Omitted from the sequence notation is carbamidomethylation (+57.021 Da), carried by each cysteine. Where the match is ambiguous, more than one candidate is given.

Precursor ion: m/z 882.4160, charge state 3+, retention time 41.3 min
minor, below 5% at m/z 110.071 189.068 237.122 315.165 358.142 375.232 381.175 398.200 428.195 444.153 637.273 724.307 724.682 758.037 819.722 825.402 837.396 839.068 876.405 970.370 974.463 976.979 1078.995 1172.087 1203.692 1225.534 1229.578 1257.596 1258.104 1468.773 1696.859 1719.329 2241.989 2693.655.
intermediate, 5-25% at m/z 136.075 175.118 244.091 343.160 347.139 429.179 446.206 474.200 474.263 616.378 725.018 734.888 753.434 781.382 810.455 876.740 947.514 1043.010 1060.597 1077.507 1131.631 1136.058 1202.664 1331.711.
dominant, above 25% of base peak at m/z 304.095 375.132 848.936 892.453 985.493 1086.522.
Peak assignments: imm(H) at 110.071, y1+ at 175.118, b2+ at 189.068, GDA internal at 244.091, b3+ at 304.095, GDAV internal at 343.160, a4+ at 347.139, b4+ at 375.132, y3+ at 375.232, a5+ at 446.206, b5+ at 474.200, y8++ at 474.263, y5+ at 616.378, PMHEAA internal at 637.273, y13++ at 734.888, y6+ at 753.434, y21+++ at 781.382, y7+ at 810.455, y22+++ at 819.722, y15++ at 848.936, parent-H2O+++ at 876.405, parent-NH3+++ at 876.740, y16++ at 892.453, y8+ at 947.514, y17-NH3++ at 976.979, y17++ at 985.493, y18++ at 1043.010, y9+ at 1060.597, y19-H2O++ at 1077.507, y19++ at 1086.522, y10+ at 1131.631, y20++ at 1136.058, y11+ at 1202.664, y23++ at 1257.596, y23++ 13C at 1258.104, y12+ at 1331.711, y13+ at 1468.773, y15+ at 1696.859
Assignment: MGDAVSDWSPMHEAAIHGHQLSLR (confident, 99%)
Mods: none
Chemical formula: C113H173N35O35S2
Monoisotopic mass: 2644.2275 Da
Error: -0.5 ppm
Share of listed intensity explained: 88%
Bonds covered: 20 of 23
Measured neutral mass: 2644.226 Da
Stretches of unproven order: P10-M11, Q20-L21, S22-L23

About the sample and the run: The sample material stems from Homo sapiens. These are HCD spectra.